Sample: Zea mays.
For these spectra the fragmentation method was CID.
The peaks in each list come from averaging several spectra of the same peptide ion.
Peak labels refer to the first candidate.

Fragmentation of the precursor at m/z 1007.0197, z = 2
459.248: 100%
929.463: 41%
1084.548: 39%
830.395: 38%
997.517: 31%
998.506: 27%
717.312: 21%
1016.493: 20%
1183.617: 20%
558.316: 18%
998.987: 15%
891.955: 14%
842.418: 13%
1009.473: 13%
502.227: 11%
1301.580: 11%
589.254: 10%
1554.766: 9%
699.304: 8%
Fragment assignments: {"y5": 459.248, "b5": 502.227, "y6": 558.316, "b6": 589.254, "b7-18": 699.304, "b7": 717.312, "b8": 830.395, "y17^2": 842.418, "y18^2": 891.955, "b9": 929.463, "y10": 997.517, "y10+i": 998.506, "b10": 1016.493, "y11": 1084.548, "y12": 1183.617, "b15": 1554.766}
Candidate: MVVGDSQIVSPDNIVPSAGK
P(correct): 99%
Competing matches: none in contention
Modifications: none